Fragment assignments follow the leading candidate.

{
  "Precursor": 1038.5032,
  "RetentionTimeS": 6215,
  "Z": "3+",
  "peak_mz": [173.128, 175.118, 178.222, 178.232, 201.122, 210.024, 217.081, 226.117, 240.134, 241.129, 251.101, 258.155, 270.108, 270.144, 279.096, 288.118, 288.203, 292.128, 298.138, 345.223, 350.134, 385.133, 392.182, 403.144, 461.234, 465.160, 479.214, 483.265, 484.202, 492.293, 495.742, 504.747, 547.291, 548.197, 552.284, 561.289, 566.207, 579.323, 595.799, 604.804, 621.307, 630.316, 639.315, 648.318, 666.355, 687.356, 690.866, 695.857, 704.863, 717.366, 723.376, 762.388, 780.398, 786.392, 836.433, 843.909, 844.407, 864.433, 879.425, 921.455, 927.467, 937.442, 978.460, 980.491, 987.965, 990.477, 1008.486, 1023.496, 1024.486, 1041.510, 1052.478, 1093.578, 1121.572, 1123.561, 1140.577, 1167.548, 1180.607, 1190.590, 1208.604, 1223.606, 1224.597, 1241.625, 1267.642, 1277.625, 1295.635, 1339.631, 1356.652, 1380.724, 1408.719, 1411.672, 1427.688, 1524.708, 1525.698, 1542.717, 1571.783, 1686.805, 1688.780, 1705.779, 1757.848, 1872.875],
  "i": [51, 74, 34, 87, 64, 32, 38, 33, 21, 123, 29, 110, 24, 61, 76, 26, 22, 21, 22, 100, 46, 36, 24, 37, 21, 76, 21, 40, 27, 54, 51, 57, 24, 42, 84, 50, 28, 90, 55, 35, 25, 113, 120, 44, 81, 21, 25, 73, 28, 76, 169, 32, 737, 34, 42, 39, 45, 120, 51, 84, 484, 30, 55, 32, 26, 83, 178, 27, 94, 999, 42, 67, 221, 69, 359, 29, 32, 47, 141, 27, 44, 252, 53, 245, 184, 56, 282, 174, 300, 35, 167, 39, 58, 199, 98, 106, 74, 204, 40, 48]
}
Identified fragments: 175.12 [y(1) +R], 288.20 [y(2) +L], 345.22 [y(3) +G], 492.29 [y(4) +F], 579.32 [y(5) +S], 666.36 [y(6) +S], 723.38 [y(7) +G], 780.40 [y(8) +G], 927.47 [y(9) +F], 1041.51 [y(10) +N], 1140.58 [y(11) +V], 1241.63 [y(12) +T], 1356.65 [y(13) +D], 1427.69 [y(14) +A], 1542.72 [y(15) +D], 1705.78 [y(16) +Y], 258.16 [b(2) +TR], 483.27 [b(4) +PQ], 717.37 [b(6) +FS], 864.43 [b(7) +F], 921.46 [b(8) +G], 461.23 [b(8)++], 1008.49 [b(9) +S], 504.75 [b(9)++], 1121.57 [b(10) +L], 561.29 [b(10)++], 1208.60 [b(11) +S], 604.80 [b(11)++], 1295.64 [b(12) +S], 648.32 [b(12)++], 1408.72 [b(13) +I], 704.86 [b(13)++], 1571.78 [b(14) +Y], 786.39 [b(14)++], 1686.81 [b(15) +D], 843.91 [b(15)++], 1757.85 [b(16) +A], 879.43 [b(16)++], 1872.88 [b(17) +D], 1167.55 [b(21)++], 762.39 [y(8)-H2O], 1023.50 [y(10)-H2O], 1024.49 [y(10)-NH3], 1223.61 [y(12)-H2O], 1339.63 [y(13)-NH3], 1524.71 [y(15)-H2O], 1525.70 [y(15)-NH3], 987.97 [y(19)-H2O++], 241.13 [b(2)-NH3], 990.48 [b(9)-H2O], 495.74 [b(9)-H2O++], 552.28 [b(10)-H2O++], 1190.59 [b(11)-H2O], 595.80 [b(11)-H2O++], 1277.63 [b(12)-H2O], 639.32 [b(12)-H2O++], 695.86 [b(13)-H2O++], 978.46 [b(18)-H2O++], 836.43 [a(7)], 980.49 [a(9)], 1093.58 [a(10)], 1180.61 [a(11)], 1267.64 [a(12)], 1380.72 [a(13)], 173.13 [internal-SL-CO], 201.12 [internal-SL], 217.08 [internal-DT], 226.12 [internal-PQ], 251.10 [internal-YD-CO], 270.11 [internal-ADT-H2O], 279.10 [internal-YD], 288.12 [internal-ADT], 292.13 [internal-SFG], 350.13 [internal-YDA], 392.18 [internal-IYD], 403.14 [internal-DADT], 465.16 [internal-YDAD], 479.21 [internal-SIYD], 844.41 [b(15)++ iso1]
Rank 1: TRPQFSFGSLSSIYDADTVNFGGSSFGLR
Match probability: 99%
Modified residues: none
Theoretical neutral mass: 3112.4890 Da
Explained intensity: 91%
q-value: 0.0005
Protein: Uncharacterized protein (A0A8W8NUN4)
Position in protein: 38-66

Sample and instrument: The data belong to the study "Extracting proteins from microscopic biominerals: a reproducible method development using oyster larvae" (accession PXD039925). Material from Magallana hongkongensis was analysed. Peptides were generated by digestion with trypsin. Instrument used: Orbitrap Fusion Lumos. Fragmentation used: HCD.